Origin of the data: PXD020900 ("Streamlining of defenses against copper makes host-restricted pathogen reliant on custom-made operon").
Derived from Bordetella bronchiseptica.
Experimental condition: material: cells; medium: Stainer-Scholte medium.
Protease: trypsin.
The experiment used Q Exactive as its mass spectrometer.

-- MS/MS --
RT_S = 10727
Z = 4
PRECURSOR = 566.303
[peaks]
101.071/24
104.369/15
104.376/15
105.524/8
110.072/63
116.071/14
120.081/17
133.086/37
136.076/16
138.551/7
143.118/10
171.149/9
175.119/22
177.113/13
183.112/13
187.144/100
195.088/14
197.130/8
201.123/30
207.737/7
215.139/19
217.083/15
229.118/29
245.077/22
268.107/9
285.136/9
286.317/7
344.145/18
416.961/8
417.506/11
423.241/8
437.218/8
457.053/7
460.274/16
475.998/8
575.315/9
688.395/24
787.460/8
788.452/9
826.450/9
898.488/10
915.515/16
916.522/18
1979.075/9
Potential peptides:
#1 IDEVVVFHGLEAQHIESIAR (60%)
#2 anything else (40%)
Precursor neutral mass: 2261.183 Da
Assignments:
| m/z | ion |
|---|---|
| 110.07 | Imm-H |
| 201.12 | a2 |
| 229.12 | b2 |
| 688.40 | y6 |
| 101.07 | Imm-Q |
| 175.12 | y1 |
| 344.15 | DEV internal |
| 120.08 | Imm-F |
| 575.32 | y5 |